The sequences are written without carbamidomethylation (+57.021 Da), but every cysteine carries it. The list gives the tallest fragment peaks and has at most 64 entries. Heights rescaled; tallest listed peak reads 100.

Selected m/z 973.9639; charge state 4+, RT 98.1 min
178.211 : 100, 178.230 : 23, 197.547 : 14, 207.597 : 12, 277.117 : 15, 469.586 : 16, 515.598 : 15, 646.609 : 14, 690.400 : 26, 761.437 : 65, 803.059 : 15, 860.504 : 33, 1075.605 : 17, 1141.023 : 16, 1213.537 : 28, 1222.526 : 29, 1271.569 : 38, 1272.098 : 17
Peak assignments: 690.400 is y6 | 761.437 is y7 | 860.504 is y8 | 1075.605 is y10 | 1271.569 is b22(2+) | 1213.537 is b21-NH3(2+) | 277.117 is internal FE
Top candidate: GLEVTDDSPK(gg)YNYHLDSSGSYVFENTVATVMALR
Assignment confidence: 0.60
Other candidates: -
Observed mass: 3891.826 Da

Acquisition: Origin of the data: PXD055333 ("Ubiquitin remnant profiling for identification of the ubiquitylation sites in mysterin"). The biological source of the sample is Homo sapiens. Sample details: strain: HEK293T; material: cells; extract: K-ε-GG ubiquitin remnant peptide enrichment. Protease for the digest: trypsin. MS/MS on Orbitrap Fusion Lumos, fragmentation by HCD.